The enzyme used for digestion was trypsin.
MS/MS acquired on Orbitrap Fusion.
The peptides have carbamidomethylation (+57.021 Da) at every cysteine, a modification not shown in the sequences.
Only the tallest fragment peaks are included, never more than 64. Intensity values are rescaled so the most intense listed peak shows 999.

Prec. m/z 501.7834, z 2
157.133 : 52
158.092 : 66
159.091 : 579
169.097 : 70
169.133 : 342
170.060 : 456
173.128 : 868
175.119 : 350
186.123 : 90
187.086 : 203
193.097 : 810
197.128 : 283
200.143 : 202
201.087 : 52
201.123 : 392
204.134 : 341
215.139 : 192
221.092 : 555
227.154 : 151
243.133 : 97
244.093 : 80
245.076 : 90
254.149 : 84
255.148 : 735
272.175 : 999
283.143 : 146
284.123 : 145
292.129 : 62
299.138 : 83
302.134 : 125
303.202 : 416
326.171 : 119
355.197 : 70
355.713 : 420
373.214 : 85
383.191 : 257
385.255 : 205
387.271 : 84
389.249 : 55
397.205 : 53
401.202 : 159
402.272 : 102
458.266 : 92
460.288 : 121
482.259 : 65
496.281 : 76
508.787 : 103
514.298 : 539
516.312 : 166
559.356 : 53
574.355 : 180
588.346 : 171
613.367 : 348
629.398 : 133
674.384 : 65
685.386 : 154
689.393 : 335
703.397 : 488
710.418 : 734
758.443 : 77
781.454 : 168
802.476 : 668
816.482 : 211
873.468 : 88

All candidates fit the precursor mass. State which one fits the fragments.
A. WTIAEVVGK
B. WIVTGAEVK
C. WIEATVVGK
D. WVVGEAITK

The answer is C.

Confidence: high
Fragment ions: imm. W (159.091) | y2-H2O (186.123) | y2 (204.134) | a2 (272.175) | int. EAT-H2O (284.123) | int. EAT (302.134) | y3 (303.202) | int. EATV (401.202) | y4 (402.272) | y6 (574.355) | y7-H2O (685.386) | y7 (703.397) | y8 (816.482)
Probable second peptide in the scan: GADELELVR (2+), giving y1 (175.119) | b3 (244.093) | y3 (387.271) | y4 (516.312) | y5 (629.398) | y6 (758.443) | y7 (873.468)